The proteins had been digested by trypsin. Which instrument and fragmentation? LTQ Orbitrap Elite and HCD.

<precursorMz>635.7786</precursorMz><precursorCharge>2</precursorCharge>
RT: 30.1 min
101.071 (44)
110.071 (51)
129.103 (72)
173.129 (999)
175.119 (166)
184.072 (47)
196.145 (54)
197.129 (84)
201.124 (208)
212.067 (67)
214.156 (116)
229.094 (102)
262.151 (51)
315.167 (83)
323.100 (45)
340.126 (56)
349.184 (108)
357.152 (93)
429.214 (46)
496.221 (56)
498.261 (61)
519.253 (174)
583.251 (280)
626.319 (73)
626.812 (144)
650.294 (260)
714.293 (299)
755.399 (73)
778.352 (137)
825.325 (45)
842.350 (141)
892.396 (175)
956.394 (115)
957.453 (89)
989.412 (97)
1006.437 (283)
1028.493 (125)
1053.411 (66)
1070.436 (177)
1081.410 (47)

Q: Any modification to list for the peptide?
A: Yep: oxidation on M8.

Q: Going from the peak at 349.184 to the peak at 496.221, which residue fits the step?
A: The residue matching the gap of 147.037 is methionine (M) with oxidation, residue mass 147.035.

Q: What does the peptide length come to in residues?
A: 11 residues in total.

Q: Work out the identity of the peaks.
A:
m/z 101.071: imm. Q
m/z 173.129: a2
m/z 175.119: y1
m/z 201.124: b2
m/z 229.094: int(NN)
m/z 262.151: y2
m/z 315.167: b3
m/z 349.184: y3
m/z 357.152: int(NNQ)
m/z 429.214: b4
m/z 496.221: y4
m/z 519.253: y5-CH4SO
m/z 583.251: y5
m/z 650.294: y6-CH4SO
m/z 714.293: y6
m/z 778.352: y7-CH4SO
m/z 825.325: y7-NH3
m/z 842.350: y7
m/z 892.396: y8-CH4SO
m/z 956.394: y8
m/z 1006.437: y9-CH4SO
m/z 1053.411: y9-NH3
m/z 1070.436: y9

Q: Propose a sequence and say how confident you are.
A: SINNQMSM[Oxidation]SSR
ID confidence: 99%